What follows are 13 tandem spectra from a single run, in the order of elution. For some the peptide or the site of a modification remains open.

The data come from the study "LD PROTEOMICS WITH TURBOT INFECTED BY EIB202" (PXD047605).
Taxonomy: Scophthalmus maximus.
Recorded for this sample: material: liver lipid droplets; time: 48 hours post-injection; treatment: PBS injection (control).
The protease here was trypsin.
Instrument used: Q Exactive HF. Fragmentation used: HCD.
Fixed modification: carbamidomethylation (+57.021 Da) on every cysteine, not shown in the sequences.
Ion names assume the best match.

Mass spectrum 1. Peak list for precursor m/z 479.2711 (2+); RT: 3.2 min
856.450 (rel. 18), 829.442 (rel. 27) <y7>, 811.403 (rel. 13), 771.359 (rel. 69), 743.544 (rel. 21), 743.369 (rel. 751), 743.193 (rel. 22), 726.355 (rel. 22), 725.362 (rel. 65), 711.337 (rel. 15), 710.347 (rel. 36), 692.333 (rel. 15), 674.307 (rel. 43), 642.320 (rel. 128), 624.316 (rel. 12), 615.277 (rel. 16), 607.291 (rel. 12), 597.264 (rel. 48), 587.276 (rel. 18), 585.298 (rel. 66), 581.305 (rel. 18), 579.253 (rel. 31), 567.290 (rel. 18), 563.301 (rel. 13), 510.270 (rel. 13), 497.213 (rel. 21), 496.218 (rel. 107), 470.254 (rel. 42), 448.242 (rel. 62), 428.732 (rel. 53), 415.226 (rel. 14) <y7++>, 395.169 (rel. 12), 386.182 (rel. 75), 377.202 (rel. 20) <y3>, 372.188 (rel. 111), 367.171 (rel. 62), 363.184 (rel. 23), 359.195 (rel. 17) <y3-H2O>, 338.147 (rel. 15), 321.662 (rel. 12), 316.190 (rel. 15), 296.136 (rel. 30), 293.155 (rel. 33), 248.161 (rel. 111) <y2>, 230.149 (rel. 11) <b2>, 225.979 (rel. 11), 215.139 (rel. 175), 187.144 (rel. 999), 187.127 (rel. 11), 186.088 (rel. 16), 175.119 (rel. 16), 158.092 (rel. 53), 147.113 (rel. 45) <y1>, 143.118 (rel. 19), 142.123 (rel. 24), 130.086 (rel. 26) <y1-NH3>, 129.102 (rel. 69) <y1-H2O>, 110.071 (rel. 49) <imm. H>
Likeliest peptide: KTTHLETK (confidence 0.80); another sequence or form (confidence 0.20)
Neutral mass: 956.528 Da

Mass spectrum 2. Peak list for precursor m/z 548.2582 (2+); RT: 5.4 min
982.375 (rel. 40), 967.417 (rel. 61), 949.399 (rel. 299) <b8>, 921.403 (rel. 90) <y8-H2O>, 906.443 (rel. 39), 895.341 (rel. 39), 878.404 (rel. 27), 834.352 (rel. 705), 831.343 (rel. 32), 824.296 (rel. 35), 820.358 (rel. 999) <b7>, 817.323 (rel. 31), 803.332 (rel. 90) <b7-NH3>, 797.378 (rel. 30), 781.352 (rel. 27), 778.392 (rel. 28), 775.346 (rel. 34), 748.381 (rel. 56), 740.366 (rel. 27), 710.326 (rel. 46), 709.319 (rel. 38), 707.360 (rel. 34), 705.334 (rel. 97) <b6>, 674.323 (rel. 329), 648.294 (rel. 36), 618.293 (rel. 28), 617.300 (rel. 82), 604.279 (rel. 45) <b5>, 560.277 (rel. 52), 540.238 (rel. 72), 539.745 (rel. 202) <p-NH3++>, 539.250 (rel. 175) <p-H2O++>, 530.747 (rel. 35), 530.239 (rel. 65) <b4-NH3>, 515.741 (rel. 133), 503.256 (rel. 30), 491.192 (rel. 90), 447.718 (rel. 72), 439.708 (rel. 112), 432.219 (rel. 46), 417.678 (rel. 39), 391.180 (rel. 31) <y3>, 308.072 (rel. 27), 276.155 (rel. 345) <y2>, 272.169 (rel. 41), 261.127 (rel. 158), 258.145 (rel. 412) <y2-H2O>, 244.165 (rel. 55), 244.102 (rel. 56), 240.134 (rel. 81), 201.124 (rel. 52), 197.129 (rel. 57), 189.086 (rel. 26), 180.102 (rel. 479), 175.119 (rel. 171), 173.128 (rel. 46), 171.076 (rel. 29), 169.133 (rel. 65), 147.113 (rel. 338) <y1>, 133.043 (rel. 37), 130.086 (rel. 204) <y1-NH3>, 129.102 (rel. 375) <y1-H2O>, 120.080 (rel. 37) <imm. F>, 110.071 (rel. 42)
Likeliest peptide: RFNEGTDEK (confidence 0.75); another sequence or form (confidence 0.25)
Neutral mass: 1094.502 Da

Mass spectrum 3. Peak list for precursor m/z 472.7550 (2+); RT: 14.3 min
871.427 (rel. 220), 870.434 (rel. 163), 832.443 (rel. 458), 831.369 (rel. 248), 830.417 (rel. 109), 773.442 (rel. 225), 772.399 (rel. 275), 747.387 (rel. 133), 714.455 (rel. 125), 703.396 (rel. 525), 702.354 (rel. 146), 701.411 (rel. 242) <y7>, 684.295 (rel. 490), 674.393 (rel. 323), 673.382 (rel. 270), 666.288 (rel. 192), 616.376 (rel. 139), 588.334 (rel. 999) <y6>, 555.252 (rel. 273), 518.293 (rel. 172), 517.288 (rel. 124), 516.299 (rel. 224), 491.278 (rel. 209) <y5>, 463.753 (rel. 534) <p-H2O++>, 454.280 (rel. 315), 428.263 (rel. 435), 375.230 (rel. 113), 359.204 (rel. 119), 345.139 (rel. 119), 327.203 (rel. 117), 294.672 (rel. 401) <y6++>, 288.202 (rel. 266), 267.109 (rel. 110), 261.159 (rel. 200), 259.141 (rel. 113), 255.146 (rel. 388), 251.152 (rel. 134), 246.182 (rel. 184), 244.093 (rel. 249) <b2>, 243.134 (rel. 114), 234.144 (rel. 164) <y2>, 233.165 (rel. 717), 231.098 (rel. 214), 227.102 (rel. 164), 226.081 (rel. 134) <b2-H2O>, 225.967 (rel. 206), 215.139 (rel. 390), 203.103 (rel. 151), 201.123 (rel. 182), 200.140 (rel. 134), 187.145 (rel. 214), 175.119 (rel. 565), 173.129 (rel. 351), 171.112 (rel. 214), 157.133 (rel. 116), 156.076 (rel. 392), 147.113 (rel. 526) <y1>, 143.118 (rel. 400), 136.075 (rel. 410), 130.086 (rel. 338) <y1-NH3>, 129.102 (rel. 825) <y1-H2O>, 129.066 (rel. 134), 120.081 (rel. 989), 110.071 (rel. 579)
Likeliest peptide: QDLPGSLSK (confidence 0.85); another sequence or form (confidence 0.15)
Calculated monoisotopic mass: 943.4975 Da
Share of listed intensity explained: 25%
Cleavages seen: 5 of 8
From protein: ADP-ribosylation factor-like protein 2 (arl2, A0A2U9BAA7)
Location: 127-135
Species: Scophthalmus maximus
Neutral mass: 943.495 Da
Residues whose order the peaks leave open: Q1-D2, G5-L7

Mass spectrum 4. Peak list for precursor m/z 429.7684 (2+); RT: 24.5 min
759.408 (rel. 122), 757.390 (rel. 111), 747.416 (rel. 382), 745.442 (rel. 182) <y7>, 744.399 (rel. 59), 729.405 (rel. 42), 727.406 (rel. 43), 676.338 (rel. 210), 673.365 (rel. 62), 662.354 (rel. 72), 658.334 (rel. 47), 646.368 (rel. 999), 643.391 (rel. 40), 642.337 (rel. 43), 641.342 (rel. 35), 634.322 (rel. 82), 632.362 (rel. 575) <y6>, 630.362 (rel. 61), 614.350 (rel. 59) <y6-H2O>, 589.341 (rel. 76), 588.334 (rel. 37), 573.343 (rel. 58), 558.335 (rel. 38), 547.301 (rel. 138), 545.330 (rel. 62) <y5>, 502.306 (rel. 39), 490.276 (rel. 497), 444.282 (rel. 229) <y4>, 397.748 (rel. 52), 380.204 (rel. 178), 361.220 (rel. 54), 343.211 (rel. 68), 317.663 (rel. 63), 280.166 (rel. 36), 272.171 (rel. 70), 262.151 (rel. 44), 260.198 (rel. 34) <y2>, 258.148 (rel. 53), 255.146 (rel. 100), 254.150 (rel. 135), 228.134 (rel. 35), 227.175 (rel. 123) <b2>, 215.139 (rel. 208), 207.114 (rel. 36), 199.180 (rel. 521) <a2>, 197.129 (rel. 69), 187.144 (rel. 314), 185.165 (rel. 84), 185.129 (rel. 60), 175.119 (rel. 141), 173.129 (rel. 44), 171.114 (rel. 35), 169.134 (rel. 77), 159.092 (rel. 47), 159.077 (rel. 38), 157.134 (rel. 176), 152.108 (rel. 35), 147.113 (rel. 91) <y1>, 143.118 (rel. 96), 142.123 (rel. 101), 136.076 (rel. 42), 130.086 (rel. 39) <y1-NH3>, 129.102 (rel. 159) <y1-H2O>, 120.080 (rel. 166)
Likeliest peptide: LLSTPSLK (confidence 0.95)
Calculated monoisotopic mass: 857.5222 Da
Share of listed intensity explained: 26%
Cleavages seen: 6 of 7
Neutral mass: 857.522 Da
Residues whose order the peaks leave open: P5-S6

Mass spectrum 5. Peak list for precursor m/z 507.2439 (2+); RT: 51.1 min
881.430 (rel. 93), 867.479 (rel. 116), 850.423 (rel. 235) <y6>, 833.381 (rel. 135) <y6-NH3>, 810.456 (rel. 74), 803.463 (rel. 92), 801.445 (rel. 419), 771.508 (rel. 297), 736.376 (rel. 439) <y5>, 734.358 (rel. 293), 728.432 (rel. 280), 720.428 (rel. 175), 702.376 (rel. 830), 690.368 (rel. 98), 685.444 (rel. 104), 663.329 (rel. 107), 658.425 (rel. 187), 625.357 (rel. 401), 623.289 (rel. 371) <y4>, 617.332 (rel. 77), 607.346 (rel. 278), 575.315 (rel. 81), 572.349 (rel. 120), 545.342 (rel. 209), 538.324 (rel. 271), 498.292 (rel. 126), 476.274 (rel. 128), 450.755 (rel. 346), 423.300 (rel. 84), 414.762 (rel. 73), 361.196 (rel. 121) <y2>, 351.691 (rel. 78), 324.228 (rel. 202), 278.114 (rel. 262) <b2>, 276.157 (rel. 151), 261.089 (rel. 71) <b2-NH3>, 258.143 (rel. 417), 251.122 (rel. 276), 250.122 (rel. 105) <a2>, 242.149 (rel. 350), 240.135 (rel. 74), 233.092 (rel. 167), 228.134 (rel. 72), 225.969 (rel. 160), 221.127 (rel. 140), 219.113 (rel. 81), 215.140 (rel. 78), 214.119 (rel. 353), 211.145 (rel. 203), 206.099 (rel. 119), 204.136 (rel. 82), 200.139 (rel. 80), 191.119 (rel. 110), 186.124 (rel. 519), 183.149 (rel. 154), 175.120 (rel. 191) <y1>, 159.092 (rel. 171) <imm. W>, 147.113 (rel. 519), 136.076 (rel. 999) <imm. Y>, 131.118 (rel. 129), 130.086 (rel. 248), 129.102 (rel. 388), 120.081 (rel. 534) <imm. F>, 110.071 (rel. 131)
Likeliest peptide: YNLDFWR (confidence 0.85); another sequence or form (confidence 0.15)
Calculated monoisotopic mass: 1012.4767 Da
Share of listed intensity explained: 25%
Cleavages seen: 5 of 6
Neutral mass: 1012.473 Da
Residues whose order the peaks leave open: D4-F5

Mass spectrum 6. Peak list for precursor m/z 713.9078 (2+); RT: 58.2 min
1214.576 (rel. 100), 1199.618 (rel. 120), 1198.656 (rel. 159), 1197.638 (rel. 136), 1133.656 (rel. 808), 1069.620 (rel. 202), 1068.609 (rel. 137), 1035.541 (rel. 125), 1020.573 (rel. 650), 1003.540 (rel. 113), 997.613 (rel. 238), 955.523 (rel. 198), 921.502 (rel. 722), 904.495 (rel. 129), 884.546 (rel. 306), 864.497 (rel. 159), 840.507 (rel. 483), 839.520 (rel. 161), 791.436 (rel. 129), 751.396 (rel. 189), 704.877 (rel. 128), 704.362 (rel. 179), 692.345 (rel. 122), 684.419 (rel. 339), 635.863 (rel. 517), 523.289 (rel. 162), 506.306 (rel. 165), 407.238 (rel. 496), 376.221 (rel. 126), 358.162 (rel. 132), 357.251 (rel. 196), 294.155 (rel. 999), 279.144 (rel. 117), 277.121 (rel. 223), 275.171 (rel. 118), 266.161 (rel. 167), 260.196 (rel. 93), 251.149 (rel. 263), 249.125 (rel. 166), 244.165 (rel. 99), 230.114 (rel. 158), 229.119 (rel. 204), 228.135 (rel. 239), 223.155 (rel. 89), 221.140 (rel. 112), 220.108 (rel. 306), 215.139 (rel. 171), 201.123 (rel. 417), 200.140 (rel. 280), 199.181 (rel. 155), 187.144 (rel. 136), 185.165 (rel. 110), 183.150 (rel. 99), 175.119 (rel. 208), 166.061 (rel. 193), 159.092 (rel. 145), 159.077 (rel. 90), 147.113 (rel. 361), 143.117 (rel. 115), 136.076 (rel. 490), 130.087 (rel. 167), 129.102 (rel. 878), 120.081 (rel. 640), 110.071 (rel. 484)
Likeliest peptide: not identified
Neutral mass: 1425.801 Da

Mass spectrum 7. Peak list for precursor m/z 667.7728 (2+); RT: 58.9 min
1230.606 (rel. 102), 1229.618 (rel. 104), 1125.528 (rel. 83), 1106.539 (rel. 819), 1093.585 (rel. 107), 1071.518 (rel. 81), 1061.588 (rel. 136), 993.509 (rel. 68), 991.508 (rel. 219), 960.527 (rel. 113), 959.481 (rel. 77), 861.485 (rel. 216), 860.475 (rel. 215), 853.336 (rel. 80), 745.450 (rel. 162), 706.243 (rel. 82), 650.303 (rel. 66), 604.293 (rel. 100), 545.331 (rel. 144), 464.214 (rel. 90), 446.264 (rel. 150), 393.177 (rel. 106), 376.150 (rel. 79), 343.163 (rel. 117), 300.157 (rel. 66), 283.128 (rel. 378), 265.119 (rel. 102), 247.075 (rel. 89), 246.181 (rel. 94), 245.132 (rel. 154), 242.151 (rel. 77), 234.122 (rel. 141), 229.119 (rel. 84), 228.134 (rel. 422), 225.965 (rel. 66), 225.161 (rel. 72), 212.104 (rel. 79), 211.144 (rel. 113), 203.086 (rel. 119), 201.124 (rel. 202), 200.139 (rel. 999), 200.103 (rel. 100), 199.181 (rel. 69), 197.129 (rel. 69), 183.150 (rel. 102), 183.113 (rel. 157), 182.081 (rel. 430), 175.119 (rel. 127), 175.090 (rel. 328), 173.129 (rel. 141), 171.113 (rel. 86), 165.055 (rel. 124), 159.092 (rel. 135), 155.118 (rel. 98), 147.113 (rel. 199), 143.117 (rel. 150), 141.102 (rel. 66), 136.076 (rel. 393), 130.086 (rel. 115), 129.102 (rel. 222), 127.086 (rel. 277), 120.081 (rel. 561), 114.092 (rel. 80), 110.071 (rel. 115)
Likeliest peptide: no peptide assigned
Neutral mass: 1333.531 Da
Some peaks fit a peptide that may have been co-isolated: NLDMDSIVAEVK (2+, m/z 667.34): y1 at 147.113, b2 at 228.134, y2 at 246.181, b3 at 343.163, y4 at 446.264, y5 at 545.331, y7 at 745.450, y8 at 860.475, y9 at 991.508, y10 at 1106.539

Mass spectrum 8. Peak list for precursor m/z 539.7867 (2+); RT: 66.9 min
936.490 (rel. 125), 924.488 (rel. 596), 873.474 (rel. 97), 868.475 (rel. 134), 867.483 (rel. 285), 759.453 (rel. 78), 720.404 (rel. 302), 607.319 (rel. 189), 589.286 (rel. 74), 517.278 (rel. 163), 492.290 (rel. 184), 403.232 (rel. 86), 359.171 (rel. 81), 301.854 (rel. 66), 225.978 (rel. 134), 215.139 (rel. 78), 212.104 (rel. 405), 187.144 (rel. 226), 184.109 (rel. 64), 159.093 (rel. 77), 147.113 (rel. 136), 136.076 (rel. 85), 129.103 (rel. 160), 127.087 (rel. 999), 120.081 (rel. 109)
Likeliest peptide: no peptide assigned
Neutral mass: 1077.559 Da

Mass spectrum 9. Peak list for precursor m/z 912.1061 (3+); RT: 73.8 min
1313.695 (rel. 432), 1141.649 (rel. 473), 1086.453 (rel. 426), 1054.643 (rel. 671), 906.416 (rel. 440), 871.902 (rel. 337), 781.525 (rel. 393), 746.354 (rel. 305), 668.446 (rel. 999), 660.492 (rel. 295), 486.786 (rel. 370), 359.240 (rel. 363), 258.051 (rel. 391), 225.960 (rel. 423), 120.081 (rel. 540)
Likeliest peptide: none found
Neutral mass: 2733.296 Da

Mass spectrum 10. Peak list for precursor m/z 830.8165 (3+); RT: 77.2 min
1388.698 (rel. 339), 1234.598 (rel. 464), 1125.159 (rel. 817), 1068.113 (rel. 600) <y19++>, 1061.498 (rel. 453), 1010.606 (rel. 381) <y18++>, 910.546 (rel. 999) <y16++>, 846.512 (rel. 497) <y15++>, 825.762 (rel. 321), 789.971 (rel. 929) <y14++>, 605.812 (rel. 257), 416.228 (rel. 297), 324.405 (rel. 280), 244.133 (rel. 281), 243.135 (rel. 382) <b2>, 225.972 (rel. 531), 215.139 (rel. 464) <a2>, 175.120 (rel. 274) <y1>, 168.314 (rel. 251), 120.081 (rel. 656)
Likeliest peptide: EILDTVQLPLQRPELLSLGLSR (confidence 0.90)
Calculated monoisotopic mass: 2489.4217 Da
Share of listed intensity explained: 48%
Cleavages seen: 7 of 21
Neutral mass: 2489.428 Da
Residues whose order the peaks leave open: E1-I2, T5-V6, P9-S21

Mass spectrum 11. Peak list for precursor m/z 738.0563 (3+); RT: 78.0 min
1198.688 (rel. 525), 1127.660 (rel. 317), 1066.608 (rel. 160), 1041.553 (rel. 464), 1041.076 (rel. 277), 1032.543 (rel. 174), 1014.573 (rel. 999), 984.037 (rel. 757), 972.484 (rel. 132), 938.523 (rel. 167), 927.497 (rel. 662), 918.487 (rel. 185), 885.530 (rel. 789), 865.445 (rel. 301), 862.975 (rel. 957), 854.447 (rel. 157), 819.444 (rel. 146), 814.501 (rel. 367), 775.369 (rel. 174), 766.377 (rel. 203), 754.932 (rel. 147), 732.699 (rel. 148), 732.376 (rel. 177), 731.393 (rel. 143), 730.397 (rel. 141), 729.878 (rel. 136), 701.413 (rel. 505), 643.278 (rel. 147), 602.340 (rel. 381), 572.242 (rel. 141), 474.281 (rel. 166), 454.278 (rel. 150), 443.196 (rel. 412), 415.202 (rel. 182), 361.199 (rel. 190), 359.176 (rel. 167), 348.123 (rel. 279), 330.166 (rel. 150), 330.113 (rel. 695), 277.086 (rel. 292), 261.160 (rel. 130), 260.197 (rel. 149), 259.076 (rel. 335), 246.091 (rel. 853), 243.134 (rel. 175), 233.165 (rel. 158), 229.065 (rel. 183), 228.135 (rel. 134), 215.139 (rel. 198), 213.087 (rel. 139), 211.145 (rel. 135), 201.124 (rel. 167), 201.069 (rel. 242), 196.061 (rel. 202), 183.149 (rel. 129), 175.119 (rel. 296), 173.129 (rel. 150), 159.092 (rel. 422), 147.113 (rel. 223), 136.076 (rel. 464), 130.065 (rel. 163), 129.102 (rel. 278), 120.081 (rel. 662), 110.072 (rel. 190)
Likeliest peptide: unidentified
Neutral mass: 2211.147 Da
Some peaks fit a peptide that may have been co-isolated: EM[+15.9949]ALEALVQLWR (2+, m/z 737.89): y1 at 175.119, b2 at 277.086, b3 at 348.123, y2 at 361.199, y3 at 474.281, y4 at 602.340, y5 at 701.413, y7 at 885.530, y8 at 1014.573, y9 at 1127.660, y10 at 1198.688

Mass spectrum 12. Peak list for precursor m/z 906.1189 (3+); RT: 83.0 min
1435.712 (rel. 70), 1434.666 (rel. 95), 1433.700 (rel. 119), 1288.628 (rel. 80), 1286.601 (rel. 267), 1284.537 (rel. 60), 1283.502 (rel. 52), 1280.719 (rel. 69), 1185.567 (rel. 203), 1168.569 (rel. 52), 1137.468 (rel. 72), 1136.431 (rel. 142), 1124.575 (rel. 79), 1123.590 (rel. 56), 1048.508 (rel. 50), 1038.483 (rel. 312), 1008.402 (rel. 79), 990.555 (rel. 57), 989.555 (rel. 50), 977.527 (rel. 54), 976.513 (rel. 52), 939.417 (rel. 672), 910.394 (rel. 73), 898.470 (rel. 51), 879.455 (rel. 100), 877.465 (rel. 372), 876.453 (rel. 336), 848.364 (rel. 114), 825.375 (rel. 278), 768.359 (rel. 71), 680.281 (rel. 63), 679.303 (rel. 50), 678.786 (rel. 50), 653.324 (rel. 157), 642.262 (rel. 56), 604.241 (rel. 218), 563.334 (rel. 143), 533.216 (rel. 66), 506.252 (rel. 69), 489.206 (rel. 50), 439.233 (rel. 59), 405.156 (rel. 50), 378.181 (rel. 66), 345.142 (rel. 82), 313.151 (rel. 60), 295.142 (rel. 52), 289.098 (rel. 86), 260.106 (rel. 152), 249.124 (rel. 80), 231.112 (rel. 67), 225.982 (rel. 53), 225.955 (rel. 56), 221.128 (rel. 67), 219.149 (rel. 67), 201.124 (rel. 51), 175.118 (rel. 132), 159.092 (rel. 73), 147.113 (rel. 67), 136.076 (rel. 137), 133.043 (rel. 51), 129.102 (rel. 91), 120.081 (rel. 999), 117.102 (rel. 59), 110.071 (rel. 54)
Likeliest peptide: not identified
Neutral mass: 2715.335 Da

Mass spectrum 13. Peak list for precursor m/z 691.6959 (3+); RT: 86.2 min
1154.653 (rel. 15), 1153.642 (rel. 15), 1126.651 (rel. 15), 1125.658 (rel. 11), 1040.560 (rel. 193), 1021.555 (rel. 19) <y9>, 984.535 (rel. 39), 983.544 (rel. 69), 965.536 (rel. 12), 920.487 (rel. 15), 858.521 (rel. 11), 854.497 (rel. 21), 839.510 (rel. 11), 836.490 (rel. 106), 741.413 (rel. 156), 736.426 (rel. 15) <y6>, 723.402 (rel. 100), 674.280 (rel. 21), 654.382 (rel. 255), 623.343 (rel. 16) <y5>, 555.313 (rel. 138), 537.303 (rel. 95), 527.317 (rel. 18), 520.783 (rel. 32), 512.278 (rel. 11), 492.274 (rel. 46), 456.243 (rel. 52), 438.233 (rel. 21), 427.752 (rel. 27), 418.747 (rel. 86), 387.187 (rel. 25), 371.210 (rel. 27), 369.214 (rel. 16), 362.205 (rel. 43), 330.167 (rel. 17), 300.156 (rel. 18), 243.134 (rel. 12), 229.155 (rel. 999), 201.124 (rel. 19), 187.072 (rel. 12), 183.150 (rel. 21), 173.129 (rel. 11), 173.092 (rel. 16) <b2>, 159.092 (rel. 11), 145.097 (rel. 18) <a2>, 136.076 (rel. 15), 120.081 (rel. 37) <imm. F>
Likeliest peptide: TAENLHCLLGDLLTDFLK (confidence 0.60); another sequence or form (confidence 0.40)
Neutral mass: 2072.066 Da